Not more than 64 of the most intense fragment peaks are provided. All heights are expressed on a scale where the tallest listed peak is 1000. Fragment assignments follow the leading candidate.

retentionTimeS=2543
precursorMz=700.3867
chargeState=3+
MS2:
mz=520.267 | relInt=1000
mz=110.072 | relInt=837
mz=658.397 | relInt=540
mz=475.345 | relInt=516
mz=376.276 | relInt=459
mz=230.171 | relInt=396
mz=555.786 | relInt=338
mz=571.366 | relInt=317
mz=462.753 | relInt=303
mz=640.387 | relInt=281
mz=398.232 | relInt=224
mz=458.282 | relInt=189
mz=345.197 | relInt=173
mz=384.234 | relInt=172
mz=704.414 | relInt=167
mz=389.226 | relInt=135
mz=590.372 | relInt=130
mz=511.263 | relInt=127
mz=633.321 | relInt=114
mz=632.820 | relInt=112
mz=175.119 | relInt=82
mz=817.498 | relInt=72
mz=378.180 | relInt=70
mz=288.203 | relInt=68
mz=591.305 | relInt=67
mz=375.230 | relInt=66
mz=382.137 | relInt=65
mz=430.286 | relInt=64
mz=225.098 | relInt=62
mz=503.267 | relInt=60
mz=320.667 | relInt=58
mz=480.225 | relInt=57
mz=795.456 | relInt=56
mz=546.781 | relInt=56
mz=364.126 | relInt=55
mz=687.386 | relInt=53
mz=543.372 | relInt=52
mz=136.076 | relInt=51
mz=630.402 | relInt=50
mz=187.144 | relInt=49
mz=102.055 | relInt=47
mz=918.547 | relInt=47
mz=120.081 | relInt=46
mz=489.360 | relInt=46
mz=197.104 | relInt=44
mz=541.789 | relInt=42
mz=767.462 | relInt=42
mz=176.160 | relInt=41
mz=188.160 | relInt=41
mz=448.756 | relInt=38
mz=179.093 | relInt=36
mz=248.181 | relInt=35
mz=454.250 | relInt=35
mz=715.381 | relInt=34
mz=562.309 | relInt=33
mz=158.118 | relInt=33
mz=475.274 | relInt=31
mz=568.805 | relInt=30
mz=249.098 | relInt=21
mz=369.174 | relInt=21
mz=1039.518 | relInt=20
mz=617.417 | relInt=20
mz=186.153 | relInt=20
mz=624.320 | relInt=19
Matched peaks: 102.055 Imm-E | 110.072 Imm-H | 197.104 internal SH-CO | 225.098 internal SH | 230.171 whole tag | 345.197 b1 | 364.126 internal HED-H2O | 376.276 y1 | 382.137 internal HED | 389.226 b5-H2O^2 | 398.232 b5^2 | 430.286 a2 | 458.282 b2 | 462.753 b6^2 | 475.345 y2 | 511.263 b7-H2O^2 | 520.267 b7^2 | 543.372 a3 | 546.781 b8-H2O^2 | 555.786 b8^2 | 571.366 b3 | 590.372 y3 | 591.305 b9^2 | 630.402 a4 | 632.820 b10-H2O^2 | 633.321 b10-H2O^2 isotope | 640.387 b4-H2O | 658.397 b4 | 687.386 y4-NH3 | 704.414 y4 | 767.462 a5 | 795.456 b5 | 817.498 y5 | 918.547 y6 | 1039.518 b7
ID: (+229.16)-DLLSHEDAATLNDVK(+229.16) - 0.99
Mods: a TMT 6/10/11-plex tag on the N-terminus and a TMT 6/10/11-plex tag on K15 | Molecular formula: C85[13C]8H153N21[15N]2O31 | Theoretical neutral mass: 2098.1312 Da | Share of listed intensity explained: 84% | Bonds covered: 14 of 14 | Species: Mus musculus

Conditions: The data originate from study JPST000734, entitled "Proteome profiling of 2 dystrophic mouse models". Organism: Mus musculus. The sample: strain: C57BL/6 background; material: tibialis anterior muscle; health: mixed: healthy and Duchenne muscular dystrophy models; time: 80 weeks of age; multiplexed genotypes: wild type, mdx, mdx52 (3 mice each); fraction: IEF fraction 28. The peptides result from digestion with trypsin. Note that the data were acquired on Q Exactive with HCD fragmentation.